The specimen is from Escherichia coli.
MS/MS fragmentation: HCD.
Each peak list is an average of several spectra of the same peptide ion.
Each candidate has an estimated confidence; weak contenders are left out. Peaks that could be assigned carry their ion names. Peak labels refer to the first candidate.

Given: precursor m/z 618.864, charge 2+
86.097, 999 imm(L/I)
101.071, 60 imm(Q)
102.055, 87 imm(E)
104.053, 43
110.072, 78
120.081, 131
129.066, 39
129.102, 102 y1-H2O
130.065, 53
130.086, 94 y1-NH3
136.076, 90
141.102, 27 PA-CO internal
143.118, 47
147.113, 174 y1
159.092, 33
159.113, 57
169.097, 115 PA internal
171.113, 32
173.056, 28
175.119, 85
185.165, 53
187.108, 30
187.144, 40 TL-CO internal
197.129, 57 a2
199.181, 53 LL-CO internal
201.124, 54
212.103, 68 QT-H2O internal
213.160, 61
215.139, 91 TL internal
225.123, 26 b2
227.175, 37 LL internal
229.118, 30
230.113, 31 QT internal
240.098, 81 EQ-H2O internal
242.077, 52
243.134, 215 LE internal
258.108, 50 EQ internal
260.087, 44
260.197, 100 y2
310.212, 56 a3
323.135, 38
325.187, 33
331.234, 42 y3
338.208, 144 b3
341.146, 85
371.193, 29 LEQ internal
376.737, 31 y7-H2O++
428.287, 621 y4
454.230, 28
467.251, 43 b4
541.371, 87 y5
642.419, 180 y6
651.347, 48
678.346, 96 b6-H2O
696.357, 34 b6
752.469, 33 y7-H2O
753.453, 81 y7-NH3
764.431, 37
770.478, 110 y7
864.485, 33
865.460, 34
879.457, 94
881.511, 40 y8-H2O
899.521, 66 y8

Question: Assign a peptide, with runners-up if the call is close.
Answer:
* Q(pyro)LLEQTLPAIK [0.99]

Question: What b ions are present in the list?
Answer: b2, b3, b4 and b6.